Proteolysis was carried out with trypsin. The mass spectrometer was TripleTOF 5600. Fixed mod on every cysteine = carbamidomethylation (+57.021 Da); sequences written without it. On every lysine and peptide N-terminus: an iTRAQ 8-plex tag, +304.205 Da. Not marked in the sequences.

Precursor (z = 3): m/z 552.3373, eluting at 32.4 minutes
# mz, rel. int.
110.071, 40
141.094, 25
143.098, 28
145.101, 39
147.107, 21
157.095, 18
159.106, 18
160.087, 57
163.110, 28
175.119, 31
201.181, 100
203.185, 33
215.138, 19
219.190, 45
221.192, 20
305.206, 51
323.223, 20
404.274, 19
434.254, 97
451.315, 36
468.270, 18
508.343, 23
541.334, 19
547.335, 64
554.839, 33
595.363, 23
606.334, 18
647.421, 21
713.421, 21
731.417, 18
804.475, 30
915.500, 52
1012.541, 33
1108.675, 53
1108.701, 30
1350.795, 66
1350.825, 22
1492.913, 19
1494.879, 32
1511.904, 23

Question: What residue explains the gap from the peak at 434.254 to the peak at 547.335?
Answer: A gap of 113.081 fits leucine or isoleucine (L/I), residue mass 113.084.

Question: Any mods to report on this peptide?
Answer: None to report.

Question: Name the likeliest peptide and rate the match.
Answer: ELPSFLGKR - 95%

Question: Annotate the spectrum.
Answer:
ion	m/z
y1	175.119
b1	434.254
b2	547.335
y7²⁺	554.839
y3-NH3	647.421
b4-H2O	713.421
b4	731.417
y7	1108.675

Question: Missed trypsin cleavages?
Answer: Number missed: 1, directly after K8.

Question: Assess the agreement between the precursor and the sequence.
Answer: Taking 552.3415 as the calculated m/z, the error equals -7.7 ppm.

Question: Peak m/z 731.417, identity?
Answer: The m/z 731.417 peak is b4, meaning the first 4 residues (ELPS), charge 1+.

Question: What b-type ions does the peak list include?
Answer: b1, b2 and b4.